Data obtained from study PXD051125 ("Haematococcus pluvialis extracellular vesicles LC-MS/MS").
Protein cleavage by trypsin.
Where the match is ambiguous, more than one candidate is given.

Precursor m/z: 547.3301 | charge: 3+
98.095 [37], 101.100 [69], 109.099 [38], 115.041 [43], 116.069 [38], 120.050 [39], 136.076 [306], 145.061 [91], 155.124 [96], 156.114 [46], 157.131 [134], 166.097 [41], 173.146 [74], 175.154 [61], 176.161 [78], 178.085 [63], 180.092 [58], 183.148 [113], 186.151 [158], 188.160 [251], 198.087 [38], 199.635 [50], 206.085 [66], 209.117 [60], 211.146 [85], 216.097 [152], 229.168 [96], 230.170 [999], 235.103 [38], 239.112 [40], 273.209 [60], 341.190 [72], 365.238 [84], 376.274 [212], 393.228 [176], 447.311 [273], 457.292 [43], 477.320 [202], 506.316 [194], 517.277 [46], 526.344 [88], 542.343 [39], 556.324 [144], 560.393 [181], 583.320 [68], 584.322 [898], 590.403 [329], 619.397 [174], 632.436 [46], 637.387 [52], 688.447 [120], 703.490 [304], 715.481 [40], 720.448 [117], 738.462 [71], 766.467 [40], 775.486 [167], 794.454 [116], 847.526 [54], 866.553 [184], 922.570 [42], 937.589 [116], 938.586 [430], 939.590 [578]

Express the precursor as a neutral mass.
1638.968 Da, the result of (m/z minus 1.00728) times 3.

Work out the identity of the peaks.
376.27 (y1), 447.31 (y2), 560.39 (y3), 688.45 (y5), 775.49 (y6), 584.32 (b4), 794.45 (b6), 273.21 (a1), 556.32 (a4), 766.47 (a6), 198.09 (ASG-H2O internal), 216.10 (ASG internal), 230.17 (whole tag)

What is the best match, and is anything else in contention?
[TMT6plex]-APGEPLASGALAK[TMT6plex]
Posterior probability: 99%

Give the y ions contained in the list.
y1, y2, y3, y5 and y6.

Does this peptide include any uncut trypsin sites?
The peptide contains none.